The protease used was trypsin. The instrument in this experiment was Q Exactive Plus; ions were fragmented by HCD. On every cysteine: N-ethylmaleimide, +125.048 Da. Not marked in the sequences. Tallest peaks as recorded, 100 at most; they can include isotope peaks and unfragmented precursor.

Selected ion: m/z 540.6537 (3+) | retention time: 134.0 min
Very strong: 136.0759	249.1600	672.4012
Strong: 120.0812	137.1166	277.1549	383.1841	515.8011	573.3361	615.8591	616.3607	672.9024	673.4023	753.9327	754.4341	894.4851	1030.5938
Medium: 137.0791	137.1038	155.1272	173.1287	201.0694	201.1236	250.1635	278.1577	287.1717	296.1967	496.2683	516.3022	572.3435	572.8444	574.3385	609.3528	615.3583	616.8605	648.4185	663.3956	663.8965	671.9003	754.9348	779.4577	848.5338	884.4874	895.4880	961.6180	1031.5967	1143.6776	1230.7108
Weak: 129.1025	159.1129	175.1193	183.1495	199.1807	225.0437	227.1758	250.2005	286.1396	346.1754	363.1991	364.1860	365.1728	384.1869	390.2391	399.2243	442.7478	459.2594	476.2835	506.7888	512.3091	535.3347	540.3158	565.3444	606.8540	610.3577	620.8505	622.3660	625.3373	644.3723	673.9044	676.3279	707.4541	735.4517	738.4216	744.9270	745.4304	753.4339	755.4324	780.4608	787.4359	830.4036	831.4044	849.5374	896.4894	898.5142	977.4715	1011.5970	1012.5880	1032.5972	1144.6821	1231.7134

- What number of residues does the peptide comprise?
  It has 13 residues.

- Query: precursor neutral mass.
  1618.939 Da, found by subtracting 1.00728 from the m/z and multiplying the difference by 3.

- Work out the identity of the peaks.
  y1 +K[Label:13C(6)15N(2)] (155.1272), y2 +C (383.1841), y3 +L (496.2683), y4 +L (609.3528), y6 +GI (779.4577), y7 +D (894.4851), y8 +K[Label:13C(6)15N(2)] (1030.5938), y8²⁺ (515.8011), y9 +I (1143.6776), y9²⁺ (572.3435), y10 +S (1230.7108), y10²⁺ (615.8591), y11²⁺ +L (672.4012), y12²⁺ +Y (753.9327), b2 +LY (277.1549), b3 +L (390.2391), b8 (898.5142), b9 +I (1011.5970), y1-H2O (137.1166), y2-H2O (365.1728), y8-H2O (1012.5880), y10-H2O²⁺ (606.8540), y11-H2O²⁺ (663.3956), y12-H2O²⁺ (744.9270), b4-H2O (459.2594), a2 (249.1600), int. LS-CO (173.1287), int. IL-CO (199.1807), int. LS (201.1236), int. IL (227.1758), int. IK[Label:13C(6)15N(2)] (250.2005), int. DGI (286.1396), int. YLS-H2O (346.1754), int. YLS (364.1860), int. DGIL (399.2243), Imm-Y (136.0759), Imm-Y 13C (137.0791), a2 13C (250.1635), b2 13C (278.1577), y2 13C (384.1869), y8²⁺ 13C (516.3022), y9²⁺ 13C (572.8444), y4 13C (610.3577), y10²⁺ 13C (616.3607), y10²⁺ 13C2 (616.8605), y11-H2O²⁺ 13C (663.8965), y11²⁺ 13C (672.9024), y11²⁺ 13C2 (673.4023), y11²⁺ 13C3 (673.9044), y12-H2O²⁺ 13C (745.4304), y12²⁺ 13C (754.4341), y12²⁺ 13C2 (754.9348), y12²⁺ 13C3 (755.4324), y6 13C (780.4608), y7 13C (895.4880), y7 13C2 (896.4894), y8 13C (1031.5967), y8 13C2 (1032.5972), y9 13C (1144.6821), y10 13C (1231.7134)

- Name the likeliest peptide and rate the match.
    LYLSIK[Label:13C(6)15N(2)]DGILLCK[Label:13C(6)15N(2)] (firm)